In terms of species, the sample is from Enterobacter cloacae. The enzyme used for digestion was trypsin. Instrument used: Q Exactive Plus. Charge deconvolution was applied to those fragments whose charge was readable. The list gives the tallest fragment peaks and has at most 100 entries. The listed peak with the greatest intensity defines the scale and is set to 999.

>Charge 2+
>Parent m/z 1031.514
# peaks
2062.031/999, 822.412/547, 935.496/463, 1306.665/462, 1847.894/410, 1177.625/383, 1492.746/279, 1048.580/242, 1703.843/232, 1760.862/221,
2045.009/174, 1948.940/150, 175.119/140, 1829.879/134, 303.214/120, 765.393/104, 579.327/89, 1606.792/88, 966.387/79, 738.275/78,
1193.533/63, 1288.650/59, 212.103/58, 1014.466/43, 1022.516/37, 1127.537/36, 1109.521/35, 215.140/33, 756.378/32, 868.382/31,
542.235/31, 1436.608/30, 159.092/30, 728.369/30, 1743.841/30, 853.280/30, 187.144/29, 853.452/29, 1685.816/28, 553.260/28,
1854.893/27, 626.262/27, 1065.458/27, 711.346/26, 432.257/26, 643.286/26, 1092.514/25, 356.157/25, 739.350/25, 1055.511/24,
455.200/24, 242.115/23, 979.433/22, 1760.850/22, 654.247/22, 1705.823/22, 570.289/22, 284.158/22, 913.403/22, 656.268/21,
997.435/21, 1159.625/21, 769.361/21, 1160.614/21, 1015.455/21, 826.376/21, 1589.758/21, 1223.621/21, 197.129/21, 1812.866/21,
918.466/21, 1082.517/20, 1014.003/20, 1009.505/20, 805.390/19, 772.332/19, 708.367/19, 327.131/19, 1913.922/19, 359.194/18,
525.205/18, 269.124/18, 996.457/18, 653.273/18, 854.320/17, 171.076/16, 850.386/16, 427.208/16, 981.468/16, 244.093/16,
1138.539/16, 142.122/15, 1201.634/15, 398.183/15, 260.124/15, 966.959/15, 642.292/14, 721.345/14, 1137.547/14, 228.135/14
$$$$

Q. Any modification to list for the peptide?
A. Negative.

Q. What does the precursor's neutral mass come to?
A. 2061.013 Da, where the mass equals 2 times (m/z − 1.00728).

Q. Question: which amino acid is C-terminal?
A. That is arginine (R).

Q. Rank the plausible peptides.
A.
1) ITSGPNWEEILGGEFEKR (very high)

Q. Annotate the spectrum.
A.
- 175.119: y1
- 303.214: y2
- 432.257: y3
- 579.327: y4
- 708.367: y5
- 765.393: y6
- 822.412: y7
- 935.496: y8
- 1048.580: y9
- 1177.625: y10
- 1306.665: y11
- 1492.746: y12
- 1606.792: y13
- 1703.843: y14
- 1760.862: y15
- 1847.894: y16
- 1948.940: y17
- 215.140: b2
- 359.194: b4
- 570.289: b6
- 1127.537: b10
- 805.390: y7-NH3
- 918.466: y8-NH3
- 1288.650: y11-H2O
- 1589.758: y13-NH3
- 1743.841: y15-NH3
- 1829.879: y16-H2O
- 197.129: b2-H2O
- 284.158: b3-H2O
- 553.260: b6-NH3
- 868.382: b8-NH3
- 997.435: b9-NH3
- 1109.521: b10-H2O
- 187.144: a2
- 1022.516: precursor-H2O^2
- 2062.031: precursor
- 212.103: PN internal
- 228.135: LGG internal
- 242.115: SGP internal
- 244.093: GGE internal
- 269.124: GPN internal
- 356.157: SGPN internal
- 398.183: PNW internal
- 656.268: PNWEE internal
- 159.092: immonium W

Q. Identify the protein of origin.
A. nitrate reductase (quinone) (narH, A0A144I235), residues 137 to 154.

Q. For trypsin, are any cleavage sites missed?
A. After K17; 1 in total.

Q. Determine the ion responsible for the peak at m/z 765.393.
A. m/z 765.393 represents y6, namely the last 6 residues (GEFEKR), charge 1+.